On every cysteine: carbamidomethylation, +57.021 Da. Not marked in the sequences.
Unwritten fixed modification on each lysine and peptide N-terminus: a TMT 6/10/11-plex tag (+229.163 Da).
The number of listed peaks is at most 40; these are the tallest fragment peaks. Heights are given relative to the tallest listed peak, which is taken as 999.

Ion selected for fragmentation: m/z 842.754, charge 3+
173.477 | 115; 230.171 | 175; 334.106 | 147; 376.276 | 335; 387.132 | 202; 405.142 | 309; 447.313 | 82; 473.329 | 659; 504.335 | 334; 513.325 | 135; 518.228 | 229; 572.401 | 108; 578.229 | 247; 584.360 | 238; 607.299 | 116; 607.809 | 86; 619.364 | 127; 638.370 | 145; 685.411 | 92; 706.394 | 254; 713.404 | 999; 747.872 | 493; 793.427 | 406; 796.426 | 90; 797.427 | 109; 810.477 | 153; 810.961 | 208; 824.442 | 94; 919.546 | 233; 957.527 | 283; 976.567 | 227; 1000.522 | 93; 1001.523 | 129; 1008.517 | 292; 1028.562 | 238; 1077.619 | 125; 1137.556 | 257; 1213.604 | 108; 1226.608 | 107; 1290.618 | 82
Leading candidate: SPVAEPFAM(ox)DVESQSSDGAK
Est. probability: 0.99
Close rivals: n/a
Explained intensity: 53%; Cleavages seen: 14 of 19; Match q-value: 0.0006; From protein: GPR1/FUN34/yaaH family protein (CHLRE_17g700750v5, A8IQG4); Residues: 2-21; Neutral mass: 2525.240 Da
Annotated peaks: cleaved tag 230.171 | AM(ox)D internal 334.106 | y1 376.276 | y2 447.313 | y3 504.335 | b3 513.325 | PFAM(ox)D internal 578.229 | b4 584.360 | y4 619.364 | a5 685.411 | y5 706.394 | b5 713.404 | y6 793.427 | b7 957.527 | y8 1008.517 | b8 1028.562 | y9 1137.556 | b10 1290.618

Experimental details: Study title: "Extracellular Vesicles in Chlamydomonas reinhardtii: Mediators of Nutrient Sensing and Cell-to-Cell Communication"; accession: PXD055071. Species of origin: Chlamydomonas reinhardtii. Sample details: material: extracellular vesicles from culture medium. Peptides were generated by digestion with trypsin. For these measurements the instrument was Orbitrap Fusion and fragmentation was done by HCD.